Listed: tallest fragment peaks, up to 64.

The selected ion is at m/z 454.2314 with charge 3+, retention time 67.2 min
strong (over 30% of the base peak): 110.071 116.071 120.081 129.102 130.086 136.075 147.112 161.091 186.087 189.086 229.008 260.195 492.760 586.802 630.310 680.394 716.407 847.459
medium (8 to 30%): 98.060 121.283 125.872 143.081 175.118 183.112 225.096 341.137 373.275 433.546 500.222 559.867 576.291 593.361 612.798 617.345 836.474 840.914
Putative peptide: TSTSHMVDEILK - 0.99
Molecular formula: C57H97N15O21S
Precursor neutral mass: 1359.672 Da
Stretches of unproven order: T3-S4, D8-E9
Explained peaks: immonium H = 110.071; y1-H2O = 129.102; y1-NH3 = 130.086; y1 = 147.112; a2 = 161.091; b2 = 189.086; int SH = 225.096; y2 = 260.195; y3 = 373.275; y8++ = 492.760; y10++ = 586.802; y5 = 617.345; y11++ = 630.310; y6 = 716.407; y7 = 847.459

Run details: Taxon: Bacillus atrophaeus ATCC 9372. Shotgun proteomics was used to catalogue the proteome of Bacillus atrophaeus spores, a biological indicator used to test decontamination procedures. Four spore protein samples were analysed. The sample: strain: ATCC 9372; material: spores; extract: SDS-PAGE single band, trypsin digest. Proteolysis was carried out with trypsin. Acquisition instrument: Q Exactive HF.